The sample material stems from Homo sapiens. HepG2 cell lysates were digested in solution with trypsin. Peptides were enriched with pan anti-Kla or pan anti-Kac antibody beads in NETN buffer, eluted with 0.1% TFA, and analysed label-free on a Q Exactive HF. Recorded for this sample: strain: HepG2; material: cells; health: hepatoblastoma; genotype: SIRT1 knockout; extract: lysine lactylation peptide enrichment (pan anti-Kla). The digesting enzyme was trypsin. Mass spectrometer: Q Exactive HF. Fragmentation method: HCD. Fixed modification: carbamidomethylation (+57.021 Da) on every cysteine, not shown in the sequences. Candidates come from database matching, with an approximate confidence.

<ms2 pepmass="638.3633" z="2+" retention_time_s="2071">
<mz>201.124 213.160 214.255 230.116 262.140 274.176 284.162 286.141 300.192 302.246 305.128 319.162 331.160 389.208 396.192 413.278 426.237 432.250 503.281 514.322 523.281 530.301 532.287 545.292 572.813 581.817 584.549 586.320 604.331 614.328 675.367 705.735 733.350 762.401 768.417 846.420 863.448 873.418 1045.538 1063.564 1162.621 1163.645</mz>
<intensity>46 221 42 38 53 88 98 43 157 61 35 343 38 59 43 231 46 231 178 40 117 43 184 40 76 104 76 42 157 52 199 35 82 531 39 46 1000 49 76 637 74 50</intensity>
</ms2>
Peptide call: IVK(+72.02)TSATALGDK (more likely than not)
Precursor neutral mass: 1274.712 Da
Peak assignments:
mz,ion
262.140,y2
319.162,y3
432.250,y4
503.281,y5
604.331,y6
675.367,y7
762.401,y8
863.448,y9
1063.564,y10
532.287,y10^2+
1162.621,y11
581.817,y11^2+
213.160,b2
413.278,b3
514.322,b4
586.320,y6-H2O
846.420,y9-NH3
523.281,y10-H2O^2+
572.813,y11-H2O^2+
286.141,int. LGD
300.192,int. VK(+72.02)
331.160,int. SATA